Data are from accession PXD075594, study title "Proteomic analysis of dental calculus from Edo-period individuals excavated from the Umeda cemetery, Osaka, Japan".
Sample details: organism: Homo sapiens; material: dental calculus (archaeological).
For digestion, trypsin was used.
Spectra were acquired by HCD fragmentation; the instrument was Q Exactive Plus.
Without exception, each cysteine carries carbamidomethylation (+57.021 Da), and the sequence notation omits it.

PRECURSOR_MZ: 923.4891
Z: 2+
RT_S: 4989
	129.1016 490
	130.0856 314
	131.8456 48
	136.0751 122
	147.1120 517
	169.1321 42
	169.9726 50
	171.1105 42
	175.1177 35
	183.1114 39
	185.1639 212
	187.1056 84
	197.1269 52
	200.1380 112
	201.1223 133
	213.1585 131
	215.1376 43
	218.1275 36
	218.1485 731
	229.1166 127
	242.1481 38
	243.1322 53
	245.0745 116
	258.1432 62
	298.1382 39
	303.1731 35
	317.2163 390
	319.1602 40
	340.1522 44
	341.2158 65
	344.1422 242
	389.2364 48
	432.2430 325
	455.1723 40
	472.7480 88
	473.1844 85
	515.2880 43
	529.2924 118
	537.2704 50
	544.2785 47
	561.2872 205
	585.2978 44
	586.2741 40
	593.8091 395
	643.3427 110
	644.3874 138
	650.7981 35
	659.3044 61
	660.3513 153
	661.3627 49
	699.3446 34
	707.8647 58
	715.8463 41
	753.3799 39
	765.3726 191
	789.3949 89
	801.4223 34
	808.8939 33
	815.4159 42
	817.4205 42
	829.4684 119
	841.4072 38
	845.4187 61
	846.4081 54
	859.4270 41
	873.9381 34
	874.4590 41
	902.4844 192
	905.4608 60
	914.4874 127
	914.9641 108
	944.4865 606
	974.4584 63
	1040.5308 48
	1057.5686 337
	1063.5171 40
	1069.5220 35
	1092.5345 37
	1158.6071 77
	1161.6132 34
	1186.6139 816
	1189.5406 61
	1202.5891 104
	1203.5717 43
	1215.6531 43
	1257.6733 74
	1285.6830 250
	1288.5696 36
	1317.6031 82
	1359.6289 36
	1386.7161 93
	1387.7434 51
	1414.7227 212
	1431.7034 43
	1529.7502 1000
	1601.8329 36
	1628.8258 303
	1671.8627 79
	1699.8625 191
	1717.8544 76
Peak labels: 129.1016 is y1-18, 130.0856 is y1-17, 147.1120 is y1, 171.1105 is internal VA, 185.1639 is a2, 200.1380 is y2-18, 201.1223 is y2-17, 213.1585 is b2, 215.1376 is internal IE-28, 218.1485 is y2, 229.1166 is internal DI, 242.1481 is internal LQ, 243.1322 is internal IE, 245.0745 is internal ED, 317.2163 is y3, 341.2158 is b3, 344.1422 is internal VED, 432.2430 is y4, 472.7480 is b8^2, 473.1844 is internal EVED, 529.2924 is b9^2, 561.2872 is y5, 585.2978 is b10-17^2, 593.8091 is b10^2, 643.3427 is b11^2, 644.3874 is b5, 660.3513 is y6, 699.3446 is b12-17^2, 707.8647 is b12^2, 753.3799 is y13^2, 765.3726 is b13^2, 789.3949 is y7, 808.8939 is y14-17^2, 829.4684 is b7, 873.9381 is y15^2, 902.4844 is y8, 914.4874 is parent-18^2, 914.9641 is parent-17^2, 944.4865 is b8, 1057.5686 is b9, 1186.6139 is b10, 1202.5891 is y11, 1285.6830 is b11, 1414.7227 is b12, 1529.7502 is b13, 1628.8258 is b14, 1671.8627 is a15, 1699.8625 is b15
Ranked matches: {"VLQFRGQDIEVEDVAK": "99%"}
Formula: C81H132N22O27 | Precursor mass error: +0.2 ppm | Cleavages seen: 13 of 15 | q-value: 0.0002